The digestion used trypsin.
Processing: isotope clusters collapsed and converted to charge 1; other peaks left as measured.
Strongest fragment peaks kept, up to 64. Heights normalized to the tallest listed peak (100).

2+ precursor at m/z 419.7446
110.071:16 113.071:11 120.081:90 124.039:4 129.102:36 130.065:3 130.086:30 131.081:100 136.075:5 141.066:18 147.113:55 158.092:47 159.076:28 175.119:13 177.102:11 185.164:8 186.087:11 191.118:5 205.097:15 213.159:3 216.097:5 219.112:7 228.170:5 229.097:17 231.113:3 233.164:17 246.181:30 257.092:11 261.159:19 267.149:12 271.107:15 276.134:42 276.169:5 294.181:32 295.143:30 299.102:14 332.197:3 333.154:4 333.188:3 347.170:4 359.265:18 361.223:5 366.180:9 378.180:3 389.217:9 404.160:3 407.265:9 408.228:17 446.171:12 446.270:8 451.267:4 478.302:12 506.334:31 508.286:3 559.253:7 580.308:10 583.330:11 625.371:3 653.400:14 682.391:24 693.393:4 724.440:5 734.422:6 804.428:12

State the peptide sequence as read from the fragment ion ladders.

Neutral precursor mass: 837.475 Da, from m/z 419.7446 at charge 2+.

y series read C-terminus first; origin at water plus a proton (19.018):
y1 147.113: +128.095 = K
y2 246.181: +99.068 = V
y3 359.265: +113.084 = L/I
y4 506.334: +147.069 = F
y5 653.400: +147.066 = F
y6 724.440: +71.040 = A
What remains between the final y ion and the whole peptide (MH+)? 114.04 = N

Beginning at a proton (1.007), read the b ions from the N-terminus:
b2 186.087: +185.080 = possibly A + N, or G + Q (order not shown)
b3 333.154: +147.067 = F

The matching sequence is NAFFLVK, which has a calculated mass of 837.475 Da. Telling L from I takes more than these masses.

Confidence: confident
Matched peaks:
120.08 → F immonium
129.10 → y1-H2O
130.09 → y1-NH3
147.11 → y1
158.09 → a2
186.09 → b2
228.17 → y2-H2O
246.18 → y2
333.15 → b3
359.27 → y3
366.18 → internal AFF
408.23 → internal FFL
506.33 → y4
653.40 → y5
724.44 → y6